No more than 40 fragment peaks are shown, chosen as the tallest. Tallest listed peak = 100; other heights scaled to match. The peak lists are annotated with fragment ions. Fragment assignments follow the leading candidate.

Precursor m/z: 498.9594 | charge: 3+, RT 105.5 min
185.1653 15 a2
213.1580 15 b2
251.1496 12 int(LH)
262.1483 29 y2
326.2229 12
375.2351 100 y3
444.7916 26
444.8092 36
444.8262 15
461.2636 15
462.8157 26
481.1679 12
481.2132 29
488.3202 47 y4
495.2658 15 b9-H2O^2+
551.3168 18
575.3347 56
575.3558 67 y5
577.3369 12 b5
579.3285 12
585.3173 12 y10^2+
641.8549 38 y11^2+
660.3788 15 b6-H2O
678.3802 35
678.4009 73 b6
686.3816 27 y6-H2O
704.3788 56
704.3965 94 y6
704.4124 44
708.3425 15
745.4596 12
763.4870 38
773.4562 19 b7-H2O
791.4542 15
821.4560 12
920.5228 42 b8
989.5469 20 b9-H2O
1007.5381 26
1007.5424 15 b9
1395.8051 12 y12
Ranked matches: {"VILHNTLESLLSR": "secure, 99%"}
Monoisotopic mass: 1493.8566 Da; Mass error: -0.1 ppm; Matched intensity: 57%; Cleavages seen: 10 of 12; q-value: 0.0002; Measured neutral mass: 1493.856 Da

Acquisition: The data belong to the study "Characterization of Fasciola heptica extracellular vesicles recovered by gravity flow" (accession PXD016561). The sample derives from Fasciola hepatica. The sample: material: extracellular vesicles from excretory-secretory products; time: adult stage, 5 h culture; extract: gravity flow dialysis isolation. Digestion: trypsin.